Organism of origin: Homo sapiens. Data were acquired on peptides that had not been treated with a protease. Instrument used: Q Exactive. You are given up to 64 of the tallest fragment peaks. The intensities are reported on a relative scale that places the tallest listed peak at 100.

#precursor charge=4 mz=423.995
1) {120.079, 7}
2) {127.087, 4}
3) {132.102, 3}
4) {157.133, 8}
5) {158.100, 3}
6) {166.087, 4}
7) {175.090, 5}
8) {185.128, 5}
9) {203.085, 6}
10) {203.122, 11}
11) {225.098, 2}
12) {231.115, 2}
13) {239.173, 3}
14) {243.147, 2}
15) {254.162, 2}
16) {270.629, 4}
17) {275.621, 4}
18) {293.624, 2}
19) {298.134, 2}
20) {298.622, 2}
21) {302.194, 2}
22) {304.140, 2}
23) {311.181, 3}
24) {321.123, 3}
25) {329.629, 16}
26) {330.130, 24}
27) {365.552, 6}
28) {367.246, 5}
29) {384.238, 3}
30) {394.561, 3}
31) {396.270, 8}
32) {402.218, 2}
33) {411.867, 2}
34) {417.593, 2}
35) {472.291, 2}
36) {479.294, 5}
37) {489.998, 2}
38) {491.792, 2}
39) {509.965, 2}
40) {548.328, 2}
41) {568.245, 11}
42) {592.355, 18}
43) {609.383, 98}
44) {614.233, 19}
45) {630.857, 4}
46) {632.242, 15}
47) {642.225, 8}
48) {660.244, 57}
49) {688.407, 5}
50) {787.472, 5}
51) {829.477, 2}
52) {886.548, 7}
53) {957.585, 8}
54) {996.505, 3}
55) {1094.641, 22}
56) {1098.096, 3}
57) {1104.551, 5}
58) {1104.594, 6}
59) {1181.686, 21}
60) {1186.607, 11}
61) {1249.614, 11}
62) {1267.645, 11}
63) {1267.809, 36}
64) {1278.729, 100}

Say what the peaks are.
688.407: y7 | 787.472: y8 +V | 886.548: y9 +V | 957.585: y10 +A | 479.294: y10^2 | 1094.641: y11 +H | 365.552: y11^3 | 1181.686: y12 +S | 394.561: y12^3 | 1278.729: y13 +P | 185.128: b2 +LA | 243.147: y3-H2O | 630.857: y13-H2O^2 | 157.133: a2

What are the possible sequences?
LAMVPSHAVVARTVGGK
Match probability: 99%

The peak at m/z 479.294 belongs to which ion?
What appears at m/z 479.294 is y10^2, namely the last 10 residues (AVVARTVGGK), charge 2+.

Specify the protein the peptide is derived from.
Serotransferrin (TF, Q29443, Bos taurus), residues 266 to 282.

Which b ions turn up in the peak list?
b2.